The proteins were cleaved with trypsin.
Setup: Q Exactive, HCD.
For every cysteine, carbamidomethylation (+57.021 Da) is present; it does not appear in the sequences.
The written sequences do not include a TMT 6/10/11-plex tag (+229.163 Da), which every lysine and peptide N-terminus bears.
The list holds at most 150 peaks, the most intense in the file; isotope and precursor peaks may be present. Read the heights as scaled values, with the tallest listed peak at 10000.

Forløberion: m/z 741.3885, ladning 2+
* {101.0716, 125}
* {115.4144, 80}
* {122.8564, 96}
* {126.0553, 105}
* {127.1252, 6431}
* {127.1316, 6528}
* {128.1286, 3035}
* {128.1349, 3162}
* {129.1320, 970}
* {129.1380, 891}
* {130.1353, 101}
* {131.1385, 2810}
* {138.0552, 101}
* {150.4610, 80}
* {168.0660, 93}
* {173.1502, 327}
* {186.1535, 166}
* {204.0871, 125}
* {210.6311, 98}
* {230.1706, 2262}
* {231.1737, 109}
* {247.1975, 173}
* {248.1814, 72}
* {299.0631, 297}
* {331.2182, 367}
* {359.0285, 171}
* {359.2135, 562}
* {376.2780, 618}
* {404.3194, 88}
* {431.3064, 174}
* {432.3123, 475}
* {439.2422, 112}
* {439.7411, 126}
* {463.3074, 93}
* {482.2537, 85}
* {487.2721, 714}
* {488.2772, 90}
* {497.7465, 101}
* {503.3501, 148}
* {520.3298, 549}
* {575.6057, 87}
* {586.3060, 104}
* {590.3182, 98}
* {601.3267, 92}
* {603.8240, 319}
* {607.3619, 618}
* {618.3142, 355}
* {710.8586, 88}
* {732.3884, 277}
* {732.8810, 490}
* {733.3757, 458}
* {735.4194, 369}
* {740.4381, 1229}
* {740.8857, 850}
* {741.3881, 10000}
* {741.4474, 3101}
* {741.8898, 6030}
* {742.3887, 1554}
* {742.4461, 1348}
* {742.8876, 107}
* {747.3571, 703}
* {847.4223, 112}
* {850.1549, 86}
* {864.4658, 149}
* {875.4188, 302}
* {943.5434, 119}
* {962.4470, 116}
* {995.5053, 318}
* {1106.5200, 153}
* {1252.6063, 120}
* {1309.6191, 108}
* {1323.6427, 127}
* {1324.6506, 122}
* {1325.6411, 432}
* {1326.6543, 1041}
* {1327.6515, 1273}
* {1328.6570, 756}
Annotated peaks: 376.2780 y1 +K, 463.3074 y2 +S, 520.3298 y3 +G, 607.3619 y4 +S, 735.4194 y5 +Q, 864.4658 y6 +E, 995.5053 y7 +M, 359.2135 b1 +E, 487.2721 b2 +Q, 618.3142 b3 +M, 747.3571 b4 +E, 875.4188 b5 +Q, 962.4470 b6 +S, 331.2182 a1, 590.3182 a3, 847.4223 a5, 732.3884 parent-H2O^2, 732.8810 parent-NH3^2, 741.3881 parent^2, 101.0716 immonium Q, 230.1706 cleaved tag, 127.1252 reporter ion, 127.1316 reporter ion, 128.1286 reporter ion, 128.1349 reporter ion, 129.1320 reporter ion, 129.1380 reporter ion, 130.1353 reporter ion, 131.1385 reporter ion, 231.1737 cleaved tag isotope, 488.2772 b2 isotope, 741.8898 parent^2 isotope, 742.3887 parent^2 2nd isotope, 742.8876 parent^2 3rd isotope
Top candidate: EQMEQSGSK (0.99)
Modified residues: only the fixed ones
Formula: C55[13C]8H106N14[15N]2O22S
Precursor error: +1.8 ppm
Cleavages seen: 8 of 8
Precursor neutral mass: 1480.762 Da
Order taken from the database: none